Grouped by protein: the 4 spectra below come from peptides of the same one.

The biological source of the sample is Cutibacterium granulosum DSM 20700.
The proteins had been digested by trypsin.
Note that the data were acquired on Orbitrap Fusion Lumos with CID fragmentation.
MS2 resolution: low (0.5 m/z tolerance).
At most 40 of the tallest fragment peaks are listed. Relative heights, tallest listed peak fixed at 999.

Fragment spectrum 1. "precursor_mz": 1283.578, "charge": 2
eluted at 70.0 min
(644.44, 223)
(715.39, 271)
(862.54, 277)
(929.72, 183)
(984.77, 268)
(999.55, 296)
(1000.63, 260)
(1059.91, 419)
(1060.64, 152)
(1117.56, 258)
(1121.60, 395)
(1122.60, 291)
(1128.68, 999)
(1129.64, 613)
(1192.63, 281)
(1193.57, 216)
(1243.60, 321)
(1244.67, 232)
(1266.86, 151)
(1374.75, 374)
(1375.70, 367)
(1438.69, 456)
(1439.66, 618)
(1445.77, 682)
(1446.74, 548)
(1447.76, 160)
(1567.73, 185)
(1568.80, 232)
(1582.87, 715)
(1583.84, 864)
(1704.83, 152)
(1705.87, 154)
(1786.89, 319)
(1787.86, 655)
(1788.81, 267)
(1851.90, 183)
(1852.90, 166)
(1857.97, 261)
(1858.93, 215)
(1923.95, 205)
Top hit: GFEDFLAGFHAMDEHFATAEPAR, probability 99%
Matched peaks:
(644.44, 223) y6
(715.39, 271) y7
(862.54, 277) y8
(929.72, 183) y17^2
(984.77, 268) unassigned
(999.55, 296) y9
(1000.63, 260) unassigned
(1059.91, 419) y19^2
(1060.64, 152) unassigned
(1117.56, 258) unassigned
(1121.60, 395) b10
(1122.60, 291) b10+i
(1128.68, 999) y10
(1129.64, 613) y10+i
(1192.63, 281) b11
(1193.57, 216) b11+i
(1243.60, 321) y11
(1244.67, 232) y11+i
(1266.86, 151) unassigned
(1374.75, 374) y12
(1375.70, 367) y12+i
(1438.69, 456) b13
(1439.66, 618) unassigned
(1445.77, 682) y13
(1446.74, 548) y13+i
(1447.76, 160) unassigned
(1567.73, 185) b14
(1568.80, 232) unassigned
(1582.87, 715) y14
(1583.84, 864) y14+i
(1704.83, 152) b15
(1705.87, 154) b15+i
(1786.89, 319) y16
(1787.86, 655) unassigned
(1788.81, 267) unassigned
(1851.90, 183) b16
(1852.90, 166) b16+i
(1857.97, 261) y17
(1858.93, 215) y17+i
(1923.95, 205) unassigned

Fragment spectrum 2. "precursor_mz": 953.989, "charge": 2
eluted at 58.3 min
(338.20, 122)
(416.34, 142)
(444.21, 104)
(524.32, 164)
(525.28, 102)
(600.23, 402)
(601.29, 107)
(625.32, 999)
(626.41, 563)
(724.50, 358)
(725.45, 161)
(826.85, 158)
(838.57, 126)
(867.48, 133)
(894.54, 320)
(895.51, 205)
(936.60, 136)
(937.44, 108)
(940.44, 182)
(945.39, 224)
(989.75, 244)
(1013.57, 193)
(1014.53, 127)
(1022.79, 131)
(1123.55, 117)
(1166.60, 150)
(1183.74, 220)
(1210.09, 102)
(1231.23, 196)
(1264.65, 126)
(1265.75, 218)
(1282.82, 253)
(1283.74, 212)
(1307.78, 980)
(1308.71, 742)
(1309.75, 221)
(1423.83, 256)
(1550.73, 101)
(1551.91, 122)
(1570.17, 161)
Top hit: ALATQDPSTQGLVTWYR, probability 99%
Matched peaks:
(338.20, 122) y2
(416.34, 142) unassigned
(444.21, 104) unassigned
(524.32, 164) y3
(525.28, 102) unassigned
(600.23, 402) b6
(601.29, 107) b6+i
(625.32, 999) y4
(626.41, 563) unassigned
(724.50, 358) y5
(725.45, 161) y5+i
(826.85, 158) unassigned
(838.57, 126) unassigned
(867.48, 133) b9-H2O
(894.54, 320) y7
(895.51, 205) y7+i
(936.60, 136) unassigned
(937.44, 108) unassigned
(940.44, 182) unassigned
(945.39, 224) prec-H2O^2
(989.75, 244) unassigned
(1013.57, 193) b10
(1014.53, 127) b10+i
(1022.79, 131) y8
(1123.55, 117) y9
(1166.60, 150) b12-NH3
(1183.74, 220) b12
(1210.09, 102) unassigned
(1231.23, 196) unassigned
(1264.65, 126) b13-H2O
(1265.75, 218) b13-NH3
(1282.82, 253) b13
(1283.74, 212) b13+i
(1307.78, 980) y11
(1308.71, 742) y11+i
(1309.75, 221) unassigned
(1423.83, 256) unassigned
(1550.73, 101) y13
(1551.91, 122) b15-H2O
(1570.17, 161) unassigned

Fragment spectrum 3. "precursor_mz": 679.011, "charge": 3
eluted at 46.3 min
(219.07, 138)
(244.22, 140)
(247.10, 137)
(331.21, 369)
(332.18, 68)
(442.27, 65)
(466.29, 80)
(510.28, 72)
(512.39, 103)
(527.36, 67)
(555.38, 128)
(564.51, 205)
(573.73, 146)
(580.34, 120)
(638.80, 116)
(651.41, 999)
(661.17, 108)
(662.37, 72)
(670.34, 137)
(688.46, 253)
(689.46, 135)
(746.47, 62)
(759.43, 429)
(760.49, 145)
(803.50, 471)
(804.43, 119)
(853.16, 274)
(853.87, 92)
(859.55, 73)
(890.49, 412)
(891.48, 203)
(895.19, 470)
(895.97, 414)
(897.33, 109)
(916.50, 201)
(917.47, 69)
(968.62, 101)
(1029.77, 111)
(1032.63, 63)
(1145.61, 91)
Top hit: VFAGDRPTTSIMADELSPK, probability 99%
Matched peaks:
(219.07, 138) unassigned
(244.22, 140) y2
(247.10, 137) b2
(331.21, 369) y3
(332.18, 68) unassigned
(442.27, 65) unassigned
(466.29, 80) unassigned
(510.28, 72) unassigned
(512.39, 103) unassigned
(527.36, 67) unassigned
(555.38, 128) y5-H2O
(564.51, 205) b11-H2O^2
(573.73, 146) b11^2 or y16^3
(580.34, 120) unassigned
(638.80, 116) b12^2
(651.41, 999) unassigned
(661.17, 108) unassigned
(662.37, 72) unassigned
(670.34, 137) y6-H2O
(688.46, 253) y6
(689.46, 135) y6+i
(746.47, 62) unassigned
(759.43, 429) y7
(760.49, 145) y7+i
(803.50, 471) unassigned
(804.43, 119) unassigned
(853.16, 274) b16^2
(853.87, 92) unassigned
(859.55, 73) y16^2
(890.49, 412) y8
(891.48, 203) y8+i
(895.19, 470) y17^2
(895.97, 414) unassigned
(897.33, 109) unassigned
(916.50, 201) unassigned
(917.47, 69) unassigned
(968.62, 101) y18^2
(1029.77, 111) unassigned
(1032.63, 63) b10
(1145.61, 91) b11

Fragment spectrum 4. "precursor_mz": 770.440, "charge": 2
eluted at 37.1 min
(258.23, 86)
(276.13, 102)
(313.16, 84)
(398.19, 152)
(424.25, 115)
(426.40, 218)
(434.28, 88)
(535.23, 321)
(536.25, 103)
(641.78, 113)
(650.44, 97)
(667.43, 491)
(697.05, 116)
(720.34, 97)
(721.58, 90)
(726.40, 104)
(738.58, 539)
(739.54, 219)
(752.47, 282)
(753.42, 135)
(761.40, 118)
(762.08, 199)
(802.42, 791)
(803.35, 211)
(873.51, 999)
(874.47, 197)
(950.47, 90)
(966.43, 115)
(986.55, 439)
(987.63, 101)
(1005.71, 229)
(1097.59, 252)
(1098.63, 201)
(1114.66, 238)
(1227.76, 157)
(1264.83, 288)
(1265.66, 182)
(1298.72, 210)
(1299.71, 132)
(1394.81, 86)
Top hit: KLALQIAPAVSGDEK, probability 99%
Matched peaks:
(258.23, 86) y2-H2O
(276.13, 102) y2
(313.16, 84) b3
(398.19, 152) unassigned
(424.25, 115) unassigned
(426.40, 218) b4
(434.28, 88) unassigned
(535.23, 321) y5
(536.25, 103) y5+i
(641.78, 113) unassigned
(650.44, 97) unassigned
(667.43, 491) b6
(697.05, 116) unassigned
(720.34, 97) unassigned
(721.58, 90) unassigned
(726.40, 104) unassigned
(738.58, 539) b7
(739.54, 219) b7+i
(752.47, 282) unassigned
(753.42, 135) unassigned
(761.40, 118) prec-H2O^2
(762.08, 199) unassigned
(802.42, 791) y8
(803.35, 211) y8+i
(873.51, 999) y9
(874.47, 197) y9+i
(950.47, 90) unassigned
(966.43, 115) unassigned
(986.55, 439) y10
(987.63, 101) y10+i
(1005.71, 229) b10
(1097.59, 252) y11-NH3
(1098.63, 201) y11-NH3+i
(1114.66, 238) y11
(1227.76, 157) y12
(1264.83, 288) b13
(1265.66, 182) b13+i
(1298.72, 210) y13
(1299.71, 132) y13+i
(1394.81, 86) y14-NH3

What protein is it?
Glucose-6-phosphate isomerase (pgi, A0A9X5R2Z1).

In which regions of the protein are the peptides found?
GFEDFLAGFHAMDEHFATAEPAR (303-325), VFAGDRPTTSIMADELSPK (472-490), KLALQIAPAVSGDEK (525-539), ALATQDPSTQGLVTWYR (540-556).

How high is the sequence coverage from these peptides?
Coverage: 74 of 560 residues, 13%.